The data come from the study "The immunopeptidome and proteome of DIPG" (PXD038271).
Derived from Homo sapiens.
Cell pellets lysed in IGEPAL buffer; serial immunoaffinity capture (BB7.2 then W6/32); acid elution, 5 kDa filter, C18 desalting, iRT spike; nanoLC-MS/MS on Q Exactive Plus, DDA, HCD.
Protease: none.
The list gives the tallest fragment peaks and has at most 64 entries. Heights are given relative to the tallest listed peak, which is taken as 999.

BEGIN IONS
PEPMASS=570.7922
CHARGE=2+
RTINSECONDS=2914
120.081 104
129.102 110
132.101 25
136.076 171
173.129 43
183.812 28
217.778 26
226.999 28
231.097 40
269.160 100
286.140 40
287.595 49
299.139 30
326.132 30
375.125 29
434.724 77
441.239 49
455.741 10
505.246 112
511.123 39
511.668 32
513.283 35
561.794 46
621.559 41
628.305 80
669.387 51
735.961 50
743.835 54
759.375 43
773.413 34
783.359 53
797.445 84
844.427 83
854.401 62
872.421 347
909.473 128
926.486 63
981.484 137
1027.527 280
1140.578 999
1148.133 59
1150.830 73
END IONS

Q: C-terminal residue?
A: Leucine or isoleucine (L/I)

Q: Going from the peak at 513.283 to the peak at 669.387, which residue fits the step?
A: A gap of 156.104 fits arginine (R), residue mass 156.101.

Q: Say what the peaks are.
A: imm. F = 120.081, y1 = 132.101, y2 = 269.160, b3-H2O = 326.132, b8^2+ = 505.246, y4 = 513.283, prec-H2O^2+ = 561.794, b5 = 628.305, y5 = 669.387, y6 = 797.445, a7 = 844.427, b7-H2O = 854.401, b7 = 872.421, y7-NH3 = 909.473, y7 = 926.486, y8 = 1027.527, prec = 1140.578

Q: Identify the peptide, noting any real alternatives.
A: (ac)-ATEQRPFHL
Confidence: almost certain